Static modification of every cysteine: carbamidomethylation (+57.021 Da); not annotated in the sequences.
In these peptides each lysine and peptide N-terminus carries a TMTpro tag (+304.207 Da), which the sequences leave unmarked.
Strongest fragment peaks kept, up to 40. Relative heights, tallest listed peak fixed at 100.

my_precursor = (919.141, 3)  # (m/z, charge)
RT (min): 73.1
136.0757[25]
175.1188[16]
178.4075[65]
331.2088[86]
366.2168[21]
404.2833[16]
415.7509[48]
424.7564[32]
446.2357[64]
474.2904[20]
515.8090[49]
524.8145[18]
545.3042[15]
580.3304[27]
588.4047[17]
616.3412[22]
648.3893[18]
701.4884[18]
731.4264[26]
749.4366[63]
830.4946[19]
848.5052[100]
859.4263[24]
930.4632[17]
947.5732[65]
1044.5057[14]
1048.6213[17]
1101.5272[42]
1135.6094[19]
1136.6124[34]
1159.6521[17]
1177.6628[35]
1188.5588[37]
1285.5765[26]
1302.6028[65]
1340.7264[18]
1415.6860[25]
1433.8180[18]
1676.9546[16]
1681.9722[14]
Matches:
1) LTETVVTEYLNSGNANEAVN(+0.98)GVR (confident)
Modifications: deamidation on N20
Calculated mass: 2754.3997 Da
Matched intensity: 66%
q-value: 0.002
Order not fixed by the main ion series: L1-E3, N16-E17, G21-V22
Annotation:
136.08 imm Y
175.12 y1
331.21 y3
446.24 y4
545.30 y5
616.34 y6
648.39 b3
731.43 b4-H2O
749.44 b4
830.49 b5-H2O
848.51 b5
859.43 y8
930.46 y9
947.57 b6
1044.51 y10
1048.62 b7
1101.53 y11
1159.65 b8-H2O
1177.66 b8
1188.56 y12
1285.58 y13-NH3
1302.60 y13
1340.73 b9
1415.69 y14

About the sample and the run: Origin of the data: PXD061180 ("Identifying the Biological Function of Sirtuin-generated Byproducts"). Sample species: Homo sapiens. Conditions of this sample: strain: HCT116; material: cell lysate; extract: soluble fraction after 48-58 °C heat gradient; multiplexed treatments: water control, O-acetyl-ADP-ribose, ADP-ribose, nicotinamide, NAD, AMP (1 mM each). Protein cleavage by trypsin. The instrument in this experiment was Orbitrap Fusion Lumos; ions were fragmented by HCD.